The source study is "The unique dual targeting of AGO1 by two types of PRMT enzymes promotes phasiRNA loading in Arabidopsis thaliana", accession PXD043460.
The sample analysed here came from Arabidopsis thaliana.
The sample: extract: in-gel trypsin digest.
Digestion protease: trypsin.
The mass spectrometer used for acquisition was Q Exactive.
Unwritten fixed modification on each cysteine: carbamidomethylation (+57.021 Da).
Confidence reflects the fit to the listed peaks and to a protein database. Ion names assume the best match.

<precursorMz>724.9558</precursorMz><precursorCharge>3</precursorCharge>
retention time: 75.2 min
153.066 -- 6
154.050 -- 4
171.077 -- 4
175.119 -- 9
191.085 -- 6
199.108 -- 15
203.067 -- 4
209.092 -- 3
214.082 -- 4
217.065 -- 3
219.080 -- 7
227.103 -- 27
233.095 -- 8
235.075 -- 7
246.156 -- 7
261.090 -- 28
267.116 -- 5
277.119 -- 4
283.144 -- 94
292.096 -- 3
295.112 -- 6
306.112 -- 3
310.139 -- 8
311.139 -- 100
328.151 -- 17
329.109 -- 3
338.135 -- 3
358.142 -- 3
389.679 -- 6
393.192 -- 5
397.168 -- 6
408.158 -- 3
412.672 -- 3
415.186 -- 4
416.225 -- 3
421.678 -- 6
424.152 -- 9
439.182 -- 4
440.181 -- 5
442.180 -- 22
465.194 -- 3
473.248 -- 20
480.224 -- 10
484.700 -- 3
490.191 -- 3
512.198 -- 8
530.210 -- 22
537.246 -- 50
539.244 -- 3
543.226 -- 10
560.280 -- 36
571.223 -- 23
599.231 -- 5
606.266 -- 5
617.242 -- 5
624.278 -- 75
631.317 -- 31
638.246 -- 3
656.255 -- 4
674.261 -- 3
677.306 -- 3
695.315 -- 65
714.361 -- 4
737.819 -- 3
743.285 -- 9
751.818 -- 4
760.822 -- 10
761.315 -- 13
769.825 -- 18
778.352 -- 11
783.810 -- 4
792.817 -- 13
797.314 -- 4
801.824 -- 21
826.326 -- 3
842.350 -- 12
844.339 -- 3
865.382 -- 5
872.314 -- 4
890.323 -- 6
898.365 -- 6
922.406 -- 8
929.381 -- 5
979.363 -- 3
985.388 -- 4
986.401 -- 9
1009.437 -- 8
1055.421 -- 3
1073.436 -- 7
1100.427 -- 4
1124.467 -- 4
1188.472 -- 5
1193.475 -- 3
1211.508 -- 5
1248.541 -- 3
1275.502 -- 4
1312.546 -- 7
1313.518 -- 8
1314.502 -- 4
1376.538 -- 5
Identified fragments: y1 = 175.119; y2 = 246.156; y3 = 393.192; y4 = 480.224; y5 = 537.246; y6 = 624.278; y7 = 695.315; y8 = 842.350; y8^2+ = 421.678; y9 = 929.381; y9^2+ = 465.194; y10 = 986.401; y11 = 1073.436; y12 = 1188.472; y13 = 1275.502; y13^2+ = 638.246; y14 = 1376.538; y16^2+ = 801.824; b2 = 311.139; b3 = 442.180; b4 = 571.223; b6 = 797.314; b7 = 898.365; b9 = 1100.427; y4-64 = 416.225; y5-64 = 473.248; y6-64 = 560.280; y6-18 = 606.266; y7-64 = 631.317; y7-18 = 677.306; y8-64 = 778.352; y8-64^2+ = 389.679; y8-18^2+ = 412.672; y9-64 = 865.382; y10-64 = 922.406; y10-18^2+ = 484.700; y11-64 = 1009.437; y11-18 = 1055.421; y12-64 = 1124.467; y14-64 = 1312.546; y16-64^2+ = 769.825; y16-18^2+ = 792.817; a2 = 283.144; a4 = 543.226; int(M(+15.99)A-28) = 191.085; int(EP-28) = 199.108; int(SD) = 203.067; int(EP-18) = 209.092; int(SM(+15.99)-18) = 217.065; int(M(+15.99)A) = 219.080; int(EP) = 227.103; int(ME-28) = 233.095; int(SM(+15.99)) = 235.075; int(ME) = 261.090; int(YM-28) = 267.116; int(GSM(+15.99)) = 292.096; int(YM) = 295.112; int(SM(+15.99)A) = 306.112; int(PET-18) = 310.139; int(PET) = 328.151; int(MEP) = 358.142; int(YME) = 424.152; int(PETSD) = 530.210; int(PETSDS) = 617.242
Match: FYMEPETSDSGSM(+15.99)ASGSM(+15.99)AR [very strong]
Modified residues: oxidation on M13 and oxidation on M18
Calculated monoisotopic mass: 2171.8446 Da
Intensity explained: 85%
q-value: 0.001
Order taken from the database: F1-Y2, P5-E6